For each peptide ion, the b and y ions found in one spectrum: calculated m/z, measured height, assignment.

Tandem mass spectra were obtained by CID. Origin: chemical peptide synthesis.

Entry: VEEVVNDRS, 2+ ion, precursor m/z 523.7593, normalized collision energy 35
229.12 [59.0] (b2), 262.15 [5.0] (y2), 295.65 [3.0] (y5^2), 358.16 [36.0] (b3), 377.18 [12.0] (y3), 409.70 [11.0] (y7^2), 457.23 [59.0] (b4), 471.24 [30.0] (b8^2), 474.23 [11.0] (y8^2), 491.22 [74.0] (y4)
556.30 [26.0] (b5), 590.29 [91.0] (y5), 670.34 [5.0] (b6), 689.36 [44.0] (y6), 785.37 [2.0] (b7), 818.40 [100.0] (y7), 941.47 [1.0] (b8), 947.44 [4.0] (y8)

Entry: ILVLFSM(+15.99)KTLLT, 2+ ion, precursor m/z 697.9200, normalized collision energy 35
227.18 [1.0] (b2), 233.15 [4.1] (y2), 326.24 [3.1] (b3), 405.23 [2.0] (y7^2), 439.33 [3.1] (b4), 525.31 [9.2] (b9^2), 535.30 [2.0] (y9^2), 575.38 [17.3] (y5), 581.85 [40.8] (b10^2), 584.84 [12.2] (y10^2)
586.40 [8.2] (b5), 638.39 [100.0] (b11^2), 641.38 [52.1] (y11^2), 673.43 [5.1] (b6), 722.41 [1.0] (y6), 809.44 [4.1] (y7), 820.46 [5.1] (b7), 948.56 [2.0] (b8), 956.51 [2.0] (y8), 1049.61 [6.1] (b9)
1069.60 [2.0] (y9), 1162.69 [22.4] (b10), 1275.77 [2.0] (b11)

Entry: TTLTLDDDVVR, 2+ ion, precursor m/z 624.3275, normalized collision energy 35
203.10 [7.0] (b2), 274.19 [6.0] (y2), 316.19 [4.0] (b3), 373.26 [6.0] (y3), 416.21 [2.0] (y7^2), 417.23 [17.0] (b4), 466.74 [2.0] (y8^2), 488.28 [9.0] (y4), 523.28 [67.0] (y9^2), 530.32 [15.0] (b5)
573.80 [6.0] (y10^2), 603.31 [21.0] (y5), 645.35 [7.0] (b6), 718.34 [100.0] (y6), 760.37 [4.0] (b7), 831.42 [71.0] (y7), 875.40 [4.0] (b8), 932.47 [80.0] (y8), 974.47 [3.0] (b9), 1045.55 [48.0] (y9)
1073.54 [5.0] (b10)

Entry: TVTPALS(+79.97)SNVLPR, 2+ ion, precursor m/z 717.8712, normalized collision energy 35
272.17 [14.0] (y2), 302.17 [6.0] (b3), 343.20 [1.0] (y6^2), 385.26 [14.0] (y3), 426.70 [1.0] (y7^2), 470.26 [2.0] (b5), 483.24 [1.0] (y8^2), 484.32 [3.0] (y4), 518.76 [26.0] (y9^2), 567.29 [100.0] (y10^2)
583.34 [5.0] (b6), 598.37 [4.0] (y5), 617.81 [62.0] (y11^2), 667.35 [3.0] (y12^2), 685.40 [17.0] (y6), 852.40 [7.0] (y7), 965.48 [4.0] (y8), 1036.52 [3.0] (y9), 1050.49 [4.0] (b10), 1133.57 [15.0] (y10)
1163.57 [3.0] (b11), 1234.62 [1.0] (y11), 1260.62 [2.0] (b12)

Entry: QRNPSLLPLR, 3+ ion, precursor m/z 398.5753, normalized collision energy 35
143.09 [3.0] (b2^2), 175.12 [1.0] (y1), 193.13 [10.0] (y3^2), 248.63 [2.0] (b4^2), 249.67 [15.0] (y4^2), 285.17 [2.0] (b2), 288.20 [3.0] (y2), 292.15 [32.0] (b5^2), 306.22 [6.0] (y5^2), 348.69 [26.0] (b6^2)
385.26 [100.0] (y3), 405.24 [11.0] (b7^2), 498.34 [42.0] (y4), 583.29 [9.0] (b5), 611.42 [34.0] (y5), 696.38 [14.0] (b6), 698.46 [1.0] (y6), 809.46 [2.0] (b7)

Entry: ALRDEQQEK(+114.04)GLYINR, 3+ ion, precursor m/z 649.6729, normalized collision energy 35
289.16 [9.0] (y2), 293.15 [2.0] (b5^2), 339.70 [1.0] (y5^2), 341.23 [6.0] (b3), 368.21 [2.0] (y6^2), 402.25 [21.0] (y3), 421.21 [4.0] (b7^2), 456.26 [9.0] (b4), 485.73 [3.0] (b8^2), 489.28 [28.0] (y7^2)
553.80 [10.0] (y8^2), 565.31 [51.0] (y4), 585.30 [16.0] (b5), 606.80 [53.0] (b9^2), 617.83 [8.0] (y9^2), 635.31 [14.0] (b10^2), 678.39 [29.0] (y5), 681.86 [4.0] (y10^2), 691.85 [23.0] (b11^2), 713.36 [27.0] (b6)
735.41 [100.0] (y6), 773.39 [16.0] (b12^2), 803.89 [2.0] (y12^2), 829.93 [10.0] (b13^2), 841.42 [31.0] (b7), 881.95 [9.0] (y13^2), 886.95 [3.0] (b14^2), 970.46 [35.0] (b8), 977.55 [11.0] (y7), 1106.60 [3.0] (y8)

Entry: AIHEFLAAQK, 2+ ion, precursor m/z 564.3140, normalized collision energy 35
275.17 [1.0] (y2), 322.19 [9.0] (b3), 346.21 [4.0] (y3), 417.25 [7.0] (y4), 451.23 [7.0] (b4), 472.25 [100.0] (y8^2), 528.80 [3.0] (y9^2), 530.33 [5.0] (y5), 598.30 [4.0] (b5), 677.40 [14.0] (y6)
711.38 [6.0] (b6), 782.42 [6.0] (b7), 806.44 [22.0] (y7), 853.46 [4.0] (b8), 943.50 [7.0] (y8), 981.52 [3.0] (b9)

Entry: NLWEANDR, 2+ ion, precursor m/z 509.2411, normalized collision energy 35
175.12 [1.0] (y1), 228.13 [19.0] (b2), 395.68 [12.0] (y6^2), 404.19 [6.0] (y3), 414.21 [26.0] (b3), 452.22 [7.0] (y7^2), 475.23 [16.0] (y4), 543.26 [7.0] (b4), 604.27 [43.0] (y5), 614.29 [3.0] (b5)
790.35 [100.0] (y6)

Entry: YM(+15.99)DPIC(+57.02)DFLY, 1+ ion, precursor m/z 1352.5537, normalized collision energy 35
426.13 [1.0] (b3), 636.27 [5.0] (b5), 717.29 [2.0] (y5), 796.30 [8.0] (b6), 911.33 [15.0] (b7), 927.43 [17.0] (y7), 1042.45 [8.0] (y8), 1058.40 [40.0] (b8), 1171.48 [100.0] (b9)

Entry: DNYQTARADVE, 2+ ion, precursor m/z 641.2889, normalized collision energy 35
230.08 [3.0] (b2), 247.13 [9.0] (y2), 362.16 [1.0] (y3), 393.14 [5.0] (b3), 433.19 [5.0] (y4), 460.71 [2.0] (b8^2), 518.23 [18.0] (b9^2), 521.20 [4.0] (b4), 526.75 [13.0] (y9^2), 567.76 [100.0] (b10^2)
589.29 [14.0] (y5), 622.25 [5.0] (b5), 660.33 [9.0] (y6), 693.28 [4.0] (b6), 761.38 [17.0] (y7), 849.38 [13.0] (b7), 889.44 [12.0] (y8), 920.42 [8.0] (b8), 1035.45 [31.0] (b9), 1052.50 [7.0] (y9)
1134.52 [24.0] (b10)

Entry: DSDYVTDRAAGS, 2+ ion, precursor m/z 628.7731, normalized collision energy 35
203.07 [2.2] (b2), 234.11 [3.3] (y3), 305.15 [3.3] (y4), 318.09 [12.2] (b3), 339.16 [1.1] (y7^2), 461.25 [11.1] (y5), 470.23 [4.4] (y9^2), 476.70 [5.6] (b8^2), 481.16 [26.7] (b4), 512.22 [15.6] (b9^2)
527.74 [6.7] (y10^2), 547.74 [92.2] (b10^2), 571.26 [8.9] (y11^2), 576.27 [100.0] (y6), 580.22 [51.1] (b5), 677.32 [82.2] (y7), 681.27 [10.0] (b6), 776.39 [41.1] (y8), 796.30 [3.3] (b7), 939.45 [10.0] (y9)
952.40 [13.3] (b8), 1023.44 [34.4] (b9), 1054.48 [4.4] (y10), 1094.47 [56.7] (b10), 1151.50 [2.2] (b11)

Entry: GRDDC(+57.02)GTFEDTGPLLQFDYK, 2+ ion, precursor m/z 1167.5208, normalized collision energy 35
425.20 [6.0] (y3), 444.18 [24.0] (b4), 572.27 [16.0] (y4), 577.21 [1.0] (b10^2), 604.21 [4.0] (b5), 627.74 [1.0] (b11^2), 661.24 [3.0] (b6), 700.33 [18.0] (y5), 704.78 [1.0] (b13^2), 761.32 [1.0] (b14^2)
762.28 [8.0] (b7), 813.41 [18.0] (y6), 817.86 [2.0] (b15^2), 837.41 [2.0] (y14^2), 881.89 [7.0] (b16^2), 909.35 [23.0] (b8), 926.50 [3.0] (y7), 955.42 [4.0] (b17^2), 1003.45 [8.0] (y17^2), 1012.94 [32.0] (b18^2)
1023.55 [23.0] (y8), 1038.39 [35.0] (b9), 1060.96 [2.0] (y18^2), 1080.57 [33.0] (y9), 1094.47 [9.0] (b19^2), 1153.42 [100.0] (b10), 1181.62 [76.0] (y10), 1254.47 [23.0] (b11), 1296.65 [21.0] (y11), 1311.49 [23.0] (b12)
1408.54 [5.0] (b13), 1425.69 [8.0] (y12), 1521.63 [24.0] (b14), 1572.76 [5.0] (y13), 1634.71 [41.0] (b15), 1673.81 [1.0] (y14), 1730.83 [3.0] (y15), 1762.77 [20.0] (b16), 1890.86 [15.0] (y16), 1909.84 [9.0] (b17)

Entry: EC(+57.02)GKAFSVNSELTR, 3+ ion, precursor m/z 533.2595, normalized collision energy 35
276.17 [17.9] (y2), 303.17 [7.1] (y5^2), 360.19 [35.7] (y6^2), 389.25 [60.7] (y3), 390.67 [7.1] (b7^2), 409.72 [10.7] (y7^2), 440.21 [7.1] (b8^2), 453.24 [17.9] (y8^2), 497.23 [7.1] (b9^2), 518.29 [42.8] (y4)
562.29 [7.1] (y10^2), 605.33 [71.4] (y5), 654.85 [28.6] (y12^2), 719.37 [100.0] (y6), 879.40 [7.1] (b8), 905.47 [3.6] (y8)

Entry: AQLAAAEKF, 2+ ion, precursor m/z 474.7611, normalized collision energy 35
166.09 [28.0] (y1), 200.10 [52.0] (b2), 294.18 [19.0] (y2), 313.19 [29.0] (b3), 384.22 [18.0] (b4), 392.22 [9.0] (b8^2), 423.22 [9.0] (y3), 439.24 [5.0] (y8^2), 455.26 [21.0] (b5), 494.26 [19.0] (y4)
526.30 [10.0] (b6), 565.30 [30.0] (y5), 636.34 [60.0] (y6), 655.34 [32.0] (b7), 749.42 [100.0] (y7), 783.44 [43.0] (b8)